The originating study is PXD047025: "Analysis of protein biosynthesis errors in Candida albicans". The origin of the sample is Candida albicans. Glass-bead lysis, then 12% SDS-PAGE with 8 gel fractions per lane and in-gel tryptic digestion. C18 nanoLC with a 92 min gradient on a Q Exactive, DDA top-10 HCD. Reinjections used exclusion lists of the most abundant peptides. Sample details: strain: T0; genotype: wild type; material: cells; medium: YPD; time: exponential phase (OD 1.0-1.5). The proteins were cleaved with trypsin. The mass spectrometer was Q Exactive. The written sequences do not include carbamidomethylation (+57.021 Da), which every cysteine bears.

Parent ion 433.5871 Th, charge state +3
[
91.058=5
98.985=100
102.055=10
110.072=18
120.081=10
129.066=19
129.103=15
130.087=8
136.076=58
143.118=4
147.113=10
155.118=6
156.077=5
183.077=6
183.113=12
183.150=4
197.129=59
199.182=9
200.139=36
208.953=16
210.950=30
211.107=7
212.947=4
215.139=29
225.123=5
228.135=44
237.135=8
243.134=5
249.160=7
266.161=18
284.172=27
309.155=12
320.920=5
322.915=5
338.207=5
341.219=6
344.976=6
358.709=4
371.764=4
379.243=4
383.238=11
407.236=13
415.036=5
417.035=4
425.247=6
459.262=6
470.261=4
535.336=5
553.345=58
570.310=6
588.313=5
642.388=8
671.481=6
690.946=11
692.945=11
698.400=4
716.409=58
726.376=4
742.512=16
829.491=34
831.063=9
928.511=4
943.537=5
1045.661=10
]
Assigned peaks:
  147.113 y1 +K
  284.172 y2 +H
  383.238 y3 +V
  553.345 y5 +GL
  716.409 y6 +Y
  358.709 y6++
  829.491 y7 +L
  943.537 y8 +N
  243.134 b2 +EI
  470.261 b4 +LN
  129.103 y1-H2O
  130.087 y1-NH3
  266.161 y2-H2O
  225.123 b2-H2O
  338.207 b3-H2O
  102.055 a1
  215.139 a2
  341.219 internal-ILN
  110.072 imm. H
  136.076 imm. Y
Best match: EILNLYGLVHK - 99%
Modified residues: none | Calculated mass: 1297.7394 Da | Share of listed intensity explained: 41% | Cleavages seen: 8 of 10 | Protein's organism: Candida albicans